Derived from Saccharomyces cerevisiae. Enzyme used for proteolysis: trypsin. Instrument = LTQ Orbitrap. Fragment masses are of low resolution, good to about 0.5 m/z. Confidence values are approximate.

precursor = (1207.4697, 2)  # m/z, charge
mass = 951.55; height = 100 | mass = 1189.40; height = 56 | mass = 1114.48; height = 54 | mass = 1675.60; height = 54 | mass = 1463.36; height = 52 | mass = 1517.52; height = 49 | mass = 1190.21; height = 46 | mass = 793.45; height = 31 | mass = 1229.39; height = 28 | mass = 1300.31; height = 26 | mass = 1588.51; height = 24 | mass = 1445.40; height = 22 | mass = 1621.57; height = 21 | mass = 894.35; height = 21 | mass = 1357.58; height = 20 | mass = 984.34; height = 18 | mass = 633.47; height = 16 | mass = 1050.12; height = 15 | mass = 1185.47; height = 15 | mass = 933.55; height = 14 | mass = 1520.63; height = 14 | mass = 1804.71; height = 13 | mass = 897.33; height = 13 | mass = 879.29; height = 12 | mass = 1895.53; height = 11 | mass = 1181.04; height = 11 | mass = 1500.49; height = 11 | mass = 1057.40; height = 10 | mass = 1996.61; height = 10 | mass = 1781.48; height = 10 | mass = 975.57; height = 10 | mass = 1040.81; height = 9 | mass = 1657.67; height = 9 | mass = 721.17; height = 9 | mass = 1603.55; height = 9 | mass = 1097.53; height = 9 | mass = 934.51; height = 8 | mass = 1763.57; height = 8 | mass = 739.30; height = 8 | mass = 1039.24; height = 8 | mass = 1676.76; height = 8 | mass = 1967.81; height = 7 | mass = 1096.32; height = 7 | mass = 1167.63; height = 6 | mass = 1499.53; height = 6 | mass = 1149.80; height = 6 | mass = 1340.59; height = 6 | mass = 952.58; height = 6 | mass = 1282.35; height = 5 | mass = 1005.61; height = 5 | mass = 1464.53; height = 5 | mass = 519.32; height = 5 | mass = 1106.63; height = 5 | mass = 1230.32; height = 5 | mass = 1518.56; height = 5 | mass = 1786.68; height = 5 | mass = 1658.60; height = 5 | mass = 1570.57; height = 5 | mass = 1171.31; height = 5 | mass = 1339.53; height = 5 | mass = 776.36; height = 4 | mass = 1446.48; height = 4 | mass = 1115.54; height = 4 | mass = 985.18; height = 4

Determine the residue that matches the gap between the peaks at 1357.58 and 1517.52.
A residue mass of 160.03, that of cysteine (C) with carbamidomethylation, matches the observed gap of 159.94.

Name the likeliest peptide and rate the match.
DSIMYESAC[+57.0215]QDYGTC[+57.0215]NTDQR
Est. probability: 0.99

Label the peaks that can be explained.
951.55 [y8], 1114.48 [y9], 1675.60 [y14], 1463.36 [b12], 1517.52 [y12], 793.45 [y6], 1229.39 [y10], 1300.31 [b11], 1588.51 [y13], 1445.40 [b12-18], 1621.57 [b14], 894.35 [y7], 1357.58 [y11], 984.34 [y16^2+], 633.47 [y5], 1050.12 [y17^2+], 1185.47 [b10], 1520.63 [b13], 1804.71 [y15], 897.33 [b8], 879.29 [b8-18], 1895.53 [b16], 1500.49 [y12-17], 1057.40 [b9], 1996.61 [b17], 1781.48 [b15], 975.57 [y16-18^2+], 1657.67 [y14-18], 721.17 [b6-18], 1603.55 [b14-18], 1097.53 [y18-18^2+ or y9-17], 1763.57 [b15-18], 739.30 [b6], 1039.24 [b9-18], 1676.76 [y14 M+1], 1967.81 [y16], 1096.32 [y9-18], 1499.53 [y12-18], 1149.80 [y19^2+], 1340.59 [y11-17], 952.58 [y8 M+1], 1282.35 [b11-18], 1464.53 [b12 M+1], 519.32 [y4], 1106.63 [y18^2+], 1230.32 [y10 M+1], 1518.56 [y12 M+1], 1786.68 [y15-18], 1570.57 [y13-18], 1339.53 [y11-18], 776.36 [y6-17], 1115.54 [y9 M+1]

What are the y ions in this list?
y4, y5, y6, y7, y8, y9, y10, y11, y12, y13, y14, y15, y16, y17, y18 and y19.

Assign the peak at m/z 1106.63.
m/z 1106.63 corresponds to y18^2+, i.e. the last 18 residues (IMYESACQDYGTCNTDQR), charge 2+.